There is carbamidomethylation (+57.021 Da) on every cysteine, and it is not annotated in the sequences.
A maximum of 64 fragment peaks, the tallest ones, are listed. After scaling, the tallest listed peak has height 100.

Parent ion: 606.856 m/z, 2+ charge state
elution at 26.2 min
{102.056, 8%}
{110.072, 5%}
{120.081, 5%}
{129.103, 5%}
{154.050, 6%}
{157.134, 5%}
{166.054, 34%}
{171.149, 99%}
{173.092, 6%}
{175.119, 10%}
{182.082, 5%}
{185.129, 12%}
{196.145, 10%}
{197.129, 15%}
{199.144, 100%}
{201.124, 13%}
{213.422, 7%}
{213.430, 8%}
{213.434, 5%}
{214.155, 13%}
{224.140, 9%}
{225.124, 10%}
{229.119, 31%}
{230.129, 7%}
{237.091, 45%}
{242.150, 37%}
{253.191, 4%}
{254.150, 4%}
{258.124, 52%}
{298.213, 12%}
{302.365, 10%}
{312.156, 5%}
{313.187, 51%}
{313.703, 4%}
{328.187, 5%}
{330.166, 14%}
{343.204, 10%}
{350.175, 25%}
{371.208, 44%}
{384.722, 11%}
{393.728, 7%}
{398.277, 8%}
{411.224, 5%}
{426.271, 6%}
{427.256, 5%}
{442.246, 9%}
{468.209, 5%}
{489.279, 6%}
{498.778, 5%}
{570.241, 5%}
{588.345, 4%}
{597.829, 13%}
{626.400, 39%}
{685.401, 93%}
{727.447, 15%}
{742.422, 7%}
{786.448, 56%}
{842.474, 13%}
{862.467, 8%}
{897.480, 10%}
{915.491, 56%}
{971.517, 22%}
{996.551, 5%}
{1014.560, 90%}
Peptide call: VVVETPVNLSR
Confidence in the match: confident, 99%
Formula: C53H93N15O17 | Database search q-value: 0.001 | Protein's organism: Legionella pneumophila | Stretches of unproven order: N8-S10
Ion assignments: Imm-E 102.056 | a2 171.149 | y1 175.119 | internal PV 197.129 | b2 199.144 | internal LS 201.124 | internal VE 229.119 | b3 298.213 | internal VET-H2O 312.156 | internal VVE 328.187 | internal VET 330.166 | y6(2+) 343.204 | y7-H2O(2+) 384.722 | y7(2+) 393.728 | b4 427.256 | y4 489.279 | y9-H2O(2+) 498.778 | y5 588.345 | y6 685.401 | y7 786.448 | y8-H2O 897.480 | y8 915.491 | y9-H2O 996.551 | y9 1014.560

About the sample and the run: Source organism: Legionella pneumophila. Digested with trypsin. Fragmentation by HCD; spectra measured on Q Exactive.